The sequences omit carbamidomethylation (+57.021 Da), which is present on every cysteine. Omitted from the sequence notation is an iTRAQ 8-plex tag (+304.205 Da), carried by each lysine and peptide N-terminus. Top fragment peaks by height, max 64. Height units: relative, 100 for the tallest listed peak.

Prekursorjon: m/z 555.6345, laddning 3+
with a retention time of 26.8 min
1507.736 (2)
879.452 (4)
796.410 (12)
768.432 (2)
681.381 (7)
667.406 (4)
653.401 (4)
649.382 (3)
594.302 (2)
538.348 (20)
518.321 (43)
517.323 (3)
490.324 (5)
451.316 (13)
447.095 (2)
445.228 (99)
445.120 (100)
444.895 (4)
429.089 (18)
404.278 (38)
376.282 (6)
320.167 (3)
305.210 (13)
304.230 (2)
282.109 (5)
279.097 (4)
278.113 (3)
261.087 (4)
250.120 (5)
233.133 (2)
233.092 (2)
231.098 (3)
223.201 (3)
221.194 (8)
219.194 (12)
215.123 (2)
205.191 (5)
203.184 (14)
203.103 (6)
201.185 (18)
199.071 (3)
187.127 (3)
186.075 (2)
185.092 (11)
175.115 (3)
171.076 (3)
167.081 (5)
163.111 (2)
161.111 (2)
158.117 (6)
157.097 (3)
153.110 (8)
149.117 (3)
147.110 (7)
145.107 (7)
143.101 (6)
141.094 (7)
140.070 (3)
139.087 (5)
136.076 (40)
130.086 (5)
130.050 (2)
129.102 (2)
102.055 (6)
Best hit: unassigned
Precursor neutral mass: 1663.882 Da

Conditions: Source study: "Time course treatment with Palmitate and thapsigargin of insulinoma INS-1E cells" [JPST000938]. The origin of the sample is Rattus rattus. Experimental condition: material: INS-1E insulinoma cells; strain: INS-1E. The proteins were cleaved with trypsin. The fragmentation method was HCD, and the measurements were made on LTQ Orbitrap Velos.